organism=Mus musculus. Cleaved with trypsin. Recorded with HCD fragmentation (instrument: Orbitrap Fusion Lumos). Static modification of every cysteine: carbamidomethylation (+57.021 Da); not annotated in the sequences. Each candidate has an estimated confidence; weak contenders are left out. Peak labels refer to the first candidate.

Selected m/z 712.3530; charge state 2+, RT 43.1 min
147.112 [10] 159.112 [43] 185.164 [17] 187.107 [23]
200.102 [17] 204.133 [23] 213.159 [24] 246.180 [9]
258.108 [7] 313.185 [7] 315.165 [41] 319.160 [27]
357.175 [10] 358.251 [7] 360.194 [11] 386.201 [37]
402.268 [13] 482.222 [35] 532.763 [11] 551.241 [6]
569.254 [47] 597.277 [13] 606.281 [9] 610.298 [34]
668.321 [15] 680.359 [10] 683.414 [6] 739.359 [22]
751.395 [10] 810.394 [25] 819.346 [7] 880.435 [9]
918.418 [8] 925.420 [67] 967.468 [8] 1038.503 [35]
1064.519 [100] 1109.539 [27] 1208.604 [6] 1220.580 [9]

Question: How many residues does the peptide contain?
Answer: Length: 14 residues.

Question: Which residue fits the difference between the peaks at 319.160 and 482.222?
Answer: A gap of 163.062 fits tyrosine (Y), residue mass 163.063.

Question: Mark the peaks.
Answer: y1 = 147.112 | y2 = 204.133 | y3 = 319.160 | y4 = 482.222 | y5 = 569.254 | y6 = 668.321 | y7 = 739.359 | y8 = 810.394 | y9 = 925.420 | y10 = 1038.503 | y11 = 1109.539 | b2 = 187.107 | b3 = 315.165 | b4 = 386.201 | b12 = 1220.580 | y5-H2O = 551.241 | y12-H2O^2 = 610.298 | a2 = 159.112 | int QA = 200.102 | int DAA = 258.108 | int QAI = 313.185 | int DAAV = 357.175

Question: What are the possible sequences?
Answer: SVQAIDAAVSYN(+0.98)GK (confidence 0.99)

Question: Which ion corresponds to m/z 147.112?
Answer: Peak m/z 147.112 -> y1: the last residue (K), charge 1+.

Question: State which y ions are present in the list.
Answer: y1, y2, y3, y4, y5, y6, y7, y8, y9, y10 and y11.

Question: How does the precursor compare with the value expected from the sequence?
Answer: Calculated m/z: 712.3568; error: -5.4 ppm.